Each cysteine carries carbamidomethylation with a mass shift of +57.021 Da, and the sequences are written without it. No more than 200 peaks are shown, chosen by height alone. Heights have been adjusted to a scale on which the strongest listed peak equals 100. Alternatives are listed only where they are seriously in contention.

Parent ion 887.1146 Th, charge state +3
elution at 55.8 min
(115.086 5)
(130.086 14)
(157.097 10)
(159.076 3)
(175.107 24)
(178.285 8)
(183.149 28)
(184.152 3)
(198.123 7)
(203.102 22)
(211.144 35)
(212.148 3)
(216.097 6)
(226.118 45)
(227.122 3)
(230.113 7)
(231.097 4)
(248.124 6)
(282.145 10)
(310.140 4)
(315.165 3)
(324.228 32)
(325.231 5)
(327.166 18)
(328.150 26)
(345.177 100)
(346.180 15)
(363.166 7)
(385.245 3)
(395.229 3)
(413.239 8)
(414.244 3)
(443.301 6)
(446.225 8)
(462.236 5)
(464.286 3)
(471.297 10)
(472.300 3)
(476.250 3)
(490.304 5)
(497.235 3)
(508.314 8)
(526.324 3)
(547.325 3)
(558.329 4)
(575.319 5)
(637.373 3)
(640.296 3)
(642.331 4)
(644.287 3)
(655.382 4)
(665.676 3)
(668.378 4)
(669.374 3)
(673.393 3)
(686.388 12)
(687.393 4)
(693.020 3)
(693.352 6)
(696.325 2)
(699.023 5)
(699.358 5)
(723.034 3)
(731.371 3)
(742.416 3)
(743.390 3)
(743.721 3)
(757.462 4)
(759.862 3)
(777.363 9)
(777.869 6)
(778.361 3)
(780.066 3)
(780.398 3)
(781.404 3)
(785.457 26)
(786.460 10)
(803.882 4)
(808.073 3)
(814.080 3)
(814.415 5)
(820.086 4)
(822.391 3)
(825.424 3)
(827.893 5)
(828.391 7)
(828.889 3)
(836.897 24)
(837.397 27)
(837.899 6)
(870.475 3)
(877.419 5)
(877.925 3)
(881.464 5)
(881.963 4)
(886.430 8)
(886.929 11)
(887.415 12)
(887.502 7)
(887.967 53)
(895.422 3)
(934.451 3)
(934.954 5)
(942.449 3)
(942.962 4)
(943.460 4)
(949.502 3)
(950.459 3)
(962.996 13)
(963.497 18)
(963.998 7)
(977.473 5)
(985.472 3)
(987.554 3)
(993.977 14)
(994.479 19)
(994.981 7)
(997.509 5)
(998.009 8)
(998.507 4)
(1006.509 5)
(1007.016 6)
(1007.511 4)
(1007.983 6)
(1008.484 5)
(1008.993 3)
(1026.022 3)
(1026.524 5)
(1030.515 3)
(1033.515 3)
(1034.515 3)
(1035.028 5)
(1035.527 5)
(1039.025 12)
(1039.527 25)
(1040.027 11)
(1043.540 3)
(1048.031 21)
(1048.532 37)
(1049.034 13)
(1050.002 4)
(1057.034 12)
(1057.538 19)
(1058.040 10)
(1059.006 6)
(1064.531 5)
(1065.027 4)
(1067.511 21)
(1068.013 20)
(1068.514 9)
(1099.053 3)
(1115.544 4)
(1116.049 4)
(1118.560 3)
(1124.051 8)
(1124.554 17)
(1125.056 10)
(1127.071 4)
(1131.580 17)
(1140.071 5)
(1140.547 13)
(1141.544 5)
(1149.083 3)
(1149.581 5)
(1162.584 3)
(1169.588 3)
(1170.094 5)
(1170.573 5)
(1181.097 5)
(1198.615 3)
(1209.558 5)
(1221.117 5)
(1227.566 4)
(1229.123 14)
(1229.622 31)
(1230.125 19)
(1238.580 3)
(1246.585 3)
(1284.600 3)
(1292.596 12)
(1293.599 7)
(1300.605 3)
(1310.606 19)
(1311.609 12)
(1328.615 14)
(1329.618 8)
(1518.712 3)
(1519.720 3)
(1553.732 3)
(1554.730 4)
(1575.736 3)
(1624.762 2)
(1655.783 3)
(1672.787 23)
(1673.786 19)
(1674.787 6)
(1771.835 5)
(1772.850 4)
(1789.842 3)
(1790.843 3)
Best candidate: TTPLLFSQVPGPGGHHHSLYSTPQT
Confidence: 90%
Formula: C120H179N33O36 | Calculated mass: 2658.3190 Da | Precursor mass error: +1.1 ppm | Bond coverage: 12 of 24 | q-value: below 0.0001 | Measured neutral mass: 2658.322 Da | Residues whose order the peaks leave open: P3-L4, Q8-V9, P12-L19, Y20-S21, Q24-T25
Ions assigned:
m/z 175.107: a2
m/z 203.102: b2
m/z 230.113: y2-H2O
m/z 231.097: y2-NH3
m/z 248.124: y2
m/z 282.145: b3-H2O
m/z 315.165: internal SQV
m/z 324.228: internal PLL
m/z 325.231: internal PLL M+1
m/z 327.166: y3-H2O
m/z 328.150: y3-NH3
m/z 345.177: y3
m/z 346.180: y3 M+1
m/z 363.166: internal FSQ
m/z 385.245: a4
m/z 395.229: b4-H2O
m/z 413.239: b4
m/z 414.244: b4 M+1
m/z 446.225: y4
m/z 462.236: internal FSQV
m/z 471.297: internal PLLF
m/z 472.300: internal PLLF M+1
m/z 476.250: internal LFSQ
m/z 508.314: b5-H2O
m/z 526.324: b5
m/z 558.329: internal PLLFS
m/z 655.382: b6-H2O
m/z 673.393: b6
m/z 686.388: internal PLLFSQ
m/z 687.393: internal PLLFSQ M+1
m/z 696.325: y6
m/z 742.416: b7-H2O
m/z 759.862: y14++
m/z 827.893: y16-H2O++
m/z 828.391: y16-H2O++ M+1
m/z 828.889: y16-H2O++ M+2
m/z 836.897: y16++
m/z 837.397: y16++ M+1
m/z 837.899: y16++ M+2
m/z 870.475: b8-H2O
m/z 877.419: y17-H2O++
m/z 877.925: y17-H2O++ M+1
m/z 950.459: y18++
m/z 987.554: b9
m/z 993.977: y19++
m/z 994.479: y19++ M+1
m/z 994.981: y19++ M+2
m/z 1059.006: y20-NH3++
m/z 1067.511: y20++
m/z 1068.013: y20++ M+1
m/z 1068.514: y20++ M+2
m/z 1099.053: b21-NH3++
m/z 1115.544: y21-NH3++
m/z 1116.049: y21-NH3++ M+1
m/z 1124.051: y21++
m/z 1124.554: y21++ M+1
m/z 1125.056: y21++ M+2
m/z 1149.083: b22-H2O++
m/z 1149.581: b22-H2O++ M+1
m/z 1229.123: y23++
m/z 1229.622: y23++ M+1
m/z 1230.125: y23++ M+2
m/z 1518.712: y14
m/z 1519.720: y14 M+1
m/z 1575.736: y15
m/z 1672.787: y16
m/z 1673.786: y16 M+1
m/z 1674.787: y16 M+2

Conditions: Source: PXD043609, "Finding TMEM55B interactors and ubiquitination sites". The sample was prepared from Homo sapiens. The study asks how the lysosomal protein TMEM55B coordinates cellular responses to oxidative stress. GFP-tagged TMEM55B (wild type or the PPXY-motif mutant P66A) was immunoprecipitated from U2OS cells treated with or without sodium arsenite, and the interactors and ubiquitination sites of TMEM55B were identified by mass spectrometry. Sample conditions: strain: U2OS; material: cells; genotype: overexpression of TMEM55B-GFP; extract: GFP immunoprecipitation, gel bands. Proteolysis was carried out with trypsin. The instrument was Orbitrap Fusion Lumos, and the fragmentation method was HCD.